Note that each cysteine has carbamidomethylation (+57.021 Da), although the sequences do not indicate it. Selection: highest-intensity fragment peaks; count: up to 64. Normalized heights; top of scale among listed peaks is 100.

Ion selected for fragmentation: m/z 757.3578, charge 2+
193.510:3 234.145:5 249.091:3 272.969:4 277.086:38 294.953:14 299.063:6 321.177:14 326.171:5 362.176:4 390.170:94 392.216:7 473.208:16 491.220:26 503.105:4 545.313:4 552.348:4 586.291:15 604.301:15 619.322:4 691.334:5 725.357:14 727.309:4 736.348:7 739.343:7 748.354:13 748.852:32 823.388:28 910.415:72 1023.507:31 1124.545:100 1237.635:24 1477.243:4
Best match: M[Oxidation]EITLSSNTEASSK
Match confidence: secure, 99%
Modifications: oxidation on M1; Formula: C60H104N16O27S; Bonds covered: 9 of 13; Taxon: Homo sapiens; Precursor neutral mass: 1512.701 Da
Peak annotations: 234.145: y2; 249.091: a2; 277.086: b2; 321.177: y3; 326.171: b3-CH4SO; 362.176: a3; 390.170: b3; 392.216: y4; 473.208: b4-H2O; 491.220: b4; 586.291: b5-H2O; 604.301: b5; 619.322: y12++; 691.334: b6; 725.357: parent-CH4SO++; 736.348: y7; 748.354: parent-H2O++; 748.852: parent-NH3++; 823.388: y8; 910.415: y9; 1023.507: y10; 1124.545: y11; 1237.635: y12

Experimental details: Species of origin: Homo sapiens. The peptides come from proteins digested with trypsin. Fragmentation method: HCD.